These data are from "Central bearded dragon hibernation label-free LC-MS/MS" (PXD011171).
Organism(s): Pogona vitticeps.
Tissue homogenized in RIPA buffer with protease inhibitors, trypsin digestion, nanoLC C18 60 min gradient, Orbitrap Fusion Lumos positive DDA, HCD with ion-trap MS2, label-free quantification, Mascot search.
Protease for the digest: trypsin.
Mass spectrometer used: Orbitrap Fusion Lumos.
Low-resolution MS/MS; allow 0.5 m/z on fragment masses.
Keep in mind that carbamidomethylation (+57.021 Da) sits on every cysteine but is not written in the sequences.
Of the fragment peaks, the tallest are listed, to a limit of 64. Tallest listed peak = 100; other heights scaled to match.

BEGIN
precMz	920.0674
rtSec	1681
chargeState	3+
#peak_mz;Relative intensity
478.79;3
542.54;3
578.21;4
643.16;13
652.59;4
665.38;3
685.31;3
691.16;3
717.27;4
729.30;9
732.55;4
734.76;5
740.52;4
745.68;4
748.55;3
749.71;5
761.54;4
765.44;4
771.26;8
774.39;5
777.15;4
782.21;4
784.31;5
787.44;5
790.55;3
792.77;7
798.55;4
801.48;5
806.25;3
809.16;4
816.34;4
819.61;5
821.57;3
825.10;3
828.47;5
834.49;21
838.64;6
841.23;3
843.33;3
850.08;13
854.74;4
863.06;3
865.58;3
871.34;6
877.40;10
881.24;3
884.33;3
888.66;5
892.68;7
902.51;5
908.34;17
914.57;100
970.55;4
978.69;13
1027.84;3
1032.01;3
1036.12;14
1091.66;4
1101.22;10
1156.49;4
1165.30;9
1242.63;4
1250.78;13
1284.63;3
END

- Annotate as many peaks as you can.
  y15^2: 850.08
y16^2: 914.57
y17^2: 978.69
y18^2: 1036.12
y20^2: 1165.30
y22^2: 1250.78
y22^3: 834.49
y23^3: 877.40
y5 or y11^2: 643.16

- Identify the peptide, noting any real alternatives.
  EEGNEEDKENQGDEAQGQQPSQRR
How sure: 0.99

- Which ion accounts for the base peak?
  The ion y16^2 accounts for m/z 914.57: the last 16 residues (ENQGDEAQGQQPSQRR), charge 2+.

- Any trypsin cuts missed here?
  2, after K8 and R23.

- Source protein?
  Y-box-binding protein 1 (YBX1, A0ABM5EL48), residues 296 to 319.